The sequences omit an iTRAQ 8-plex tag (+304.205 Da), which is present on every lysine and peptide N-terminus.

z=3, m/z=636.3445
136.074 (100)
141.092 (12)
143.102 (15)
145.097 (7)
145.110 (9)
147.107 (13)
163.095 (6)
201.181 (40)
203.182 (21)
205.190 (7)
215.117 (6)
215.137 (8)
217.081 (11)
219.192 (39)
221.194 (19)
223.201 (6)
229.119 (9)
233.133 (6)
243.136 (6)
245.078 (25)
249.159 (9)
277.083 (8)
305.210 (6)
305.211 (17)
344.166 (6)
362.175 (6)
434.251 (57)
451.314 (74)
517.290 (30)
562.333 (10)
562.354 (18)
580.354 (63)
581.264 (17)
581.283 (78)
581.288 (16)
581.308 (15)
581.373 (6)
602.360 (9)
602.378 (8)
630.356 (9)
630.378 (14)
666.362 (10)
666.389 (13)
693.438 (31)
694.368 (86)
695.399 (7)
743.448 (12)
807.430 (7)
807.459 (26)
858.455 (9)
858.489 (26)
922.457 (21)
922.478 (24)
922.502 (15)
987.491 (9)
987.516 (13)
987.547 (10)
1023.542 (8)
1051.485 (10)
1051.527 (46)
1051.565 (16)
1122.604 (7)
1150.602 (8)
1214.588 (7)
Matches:
  EM(ox)LIDEYLEK [confident]
Modifications: oxidation on M2; Mass error: -5.4 ppm; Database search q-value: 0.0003; Source protein: Small ribosomal subunit protein uS3 (rps3, A0A097QTF2); Taxon: Thermococcus eurythermalis; Precursor neutral mass: 1906.012 Da; Order not fixed by the main ion series: none
Peak assignments:
451.314 → y(1)
580.354 → y(2)
693.438 → y(3)
434.251 → b(1)
581.288 → b(2)
694.368 → b(3)
807.459 → b(4)
922.478 → b(5)
1051.527 → b(6)
1214.588 → b(7)
562.354 → y(2)-H2O
517.290 → b(2)-CH4SO
987.516 → b(6)-CH4SO
136.074 → Y immonium
305.210 → intact tag

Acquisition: Origin (species): Thermococcus eurythermalis. Cells lysed in urea/thiourea/CHAPS, reduced, alkylated, acetone precipitated, trypsin digested, 8-plex iTRAQ labelled, pooled, SCX fractionated into 20 fractions; nano-LC C18 35 min gradient, TripleTOF 5600 IDA. Experimental condition: strain: A501; material: cells; medium: Thermococcales rich medium; genome: CP008887-CP008888. Enzyme: trypsin. Source instrument: TripleTOF 5600.